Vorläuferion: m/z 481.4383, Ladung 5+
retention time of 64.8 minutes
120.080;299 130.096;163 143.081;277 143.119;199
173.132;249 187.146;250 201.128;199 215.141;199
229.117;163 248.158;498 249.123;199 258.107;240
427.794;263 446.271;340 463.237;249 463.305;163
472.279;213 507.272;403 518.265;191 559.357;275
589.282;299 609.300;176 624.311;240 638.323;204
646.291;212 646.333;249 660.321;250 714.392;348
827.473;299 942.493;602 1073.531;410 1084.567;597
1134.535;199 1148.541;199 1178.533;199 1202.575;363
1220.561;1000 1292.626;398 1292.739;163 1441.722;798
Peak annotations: 248.158 (y2 +TK); 714.392 (y6); 827.473 (y7 +L); 942.493 (y8 +D); 507.272 (y9^2 +A); 1084.567 (y10 +A); 215.141 (b2 +LT); 1220.561 (b11); 660.321 (b12^2 +V); 472.279 (y4-H2O); 463.237 (y8-NH3^2); 1202.575 (b11-H2O); 187.146 (a2); 143.081 (AA internal); 258.107 (AAD internal)
Peptide call: LTLYDIAHTPGVAADLSHIETK and a calcium ion in place of two protons (+37.947 Da), position not fixed by the fragments
Assignment confidence: uncertain, 40%
Not ruled out: none
Precursor neutral mass: 2402.155 Da

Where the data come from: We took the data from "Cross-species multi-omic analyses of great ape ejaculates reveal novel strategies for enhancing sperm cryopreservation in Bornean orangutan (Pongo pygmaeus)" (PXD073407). Organisms in this study: Pan troglodytes and Pongo pygmaeus. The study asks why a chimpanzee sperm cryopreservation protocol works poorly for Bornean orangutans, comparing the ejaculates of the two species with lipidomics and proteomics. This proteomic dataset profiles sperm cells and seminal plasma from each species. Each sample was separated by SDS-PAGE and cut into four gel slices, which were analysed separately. Recorded for this sample: material: sperm cells. The peptides result from digestion with trypsin. Acquired on Orbitrap Fusion.